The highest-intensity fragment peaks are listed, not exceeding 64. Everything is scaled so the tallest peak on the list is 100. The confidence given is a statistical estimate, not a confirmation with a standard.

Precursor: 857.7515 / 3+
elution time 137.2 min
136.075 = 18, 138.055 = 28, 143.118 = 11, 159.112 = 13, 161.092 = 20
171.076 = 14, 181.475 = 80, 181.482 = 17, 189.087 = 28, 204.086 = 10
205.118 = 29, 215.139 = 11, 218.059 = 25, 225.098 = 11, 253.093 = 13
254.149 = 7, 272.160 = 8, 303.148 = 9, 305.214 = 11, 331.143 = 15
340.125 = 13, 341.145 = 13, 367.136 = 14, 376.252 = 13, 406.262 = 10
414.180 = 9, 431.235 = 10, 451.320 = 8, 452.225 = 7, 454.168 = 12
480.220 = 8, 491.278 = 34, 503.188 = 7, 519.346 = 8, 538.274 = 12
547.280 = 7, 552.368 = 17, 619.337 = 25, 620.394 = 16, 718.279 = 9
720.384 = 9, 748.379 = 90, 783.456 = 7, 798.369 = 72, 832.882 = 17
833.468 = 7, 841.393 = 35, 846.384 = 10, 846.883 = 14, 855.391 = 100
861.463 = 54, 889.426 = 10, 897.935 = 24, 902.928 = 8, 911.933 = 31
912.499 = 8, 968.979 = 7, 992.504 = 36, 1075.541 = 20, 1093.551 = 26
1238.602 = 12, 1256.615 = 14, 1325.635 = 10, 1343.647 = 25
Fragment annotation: {"immonium Y": 136.08, "int(TS-CO)": 161.09, "int(TS-H2O)": 171.08, "int(TS)": 189.09, "y2": 205.12, "int(IT)": 215.14, "int(C(+57.02)G)": 218.06, "int(SH)": 225.10, "int(HD)": 253.09, "int(GIT-H2O)": 254.15, "int(GIT)": 272.16, "cleaved tag": 305.21, "int(IC(+57.02)G)": 331.14, "int(SHD)": 340.13, "int(HDN)": 367.14, "b1": 376.25, "int(SHDN)": 454.17, "int(HDNI)": 480.22, "b2": 491.28, "int(YSHD)": 503.19, "b3": 619.34, "a4": 720.38, "b4": 748.38, "b11++": 798.37, "a5": 833.47, "b12-H2O++": 846.38, "b12-NH3++": 846.88, "b12++": 855.39, "b5": 861.46, "b13-H2O++": 902.93, "b13++": 911.93, "b6": 992.50, "b7-H2O": 1075.54, "b7": 1093.55, "b8-H2O": 1238.60, "b8": 1256.62, "b9-H2O": 1325.64, "b9": 1343.65}
Candidates, best first:
#1 (+304.21)-ADQELMTYSHDNIIC(+57.02)GITSV | firm
Mods: a TMTpro tag on the N-terminus and carbamidomethylation on C15
Elemental formula: C103[13C]7H176N26[15N]2O38S2
Monoisotopic mass: 2570.2317 Da
Explained intensity: 68%
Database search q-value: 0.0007
Residues whose order the peaks leave open: H10-D11, I14-T18, S19-V20

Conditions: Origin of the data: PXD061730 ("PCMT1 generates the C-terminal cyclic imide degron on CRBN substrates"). The study's record names Homo sapiens and Mus musculus. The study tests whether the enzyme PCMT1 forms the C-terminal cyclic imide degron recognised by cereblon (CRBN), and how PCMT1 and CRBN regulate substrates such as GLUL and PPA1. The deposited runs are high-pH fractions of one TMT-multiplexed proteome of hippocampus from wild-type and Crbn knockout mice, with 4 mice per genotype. The sample: run type: fraction series; material: hippocampus; tmt channels: wild type and Crbn knockout mice (4 each); fraction: 4. Proteins were proteolysed with trypsin. Peptides were fragmented with HCD and the spectra were recorded on Orbitrap Eclipse.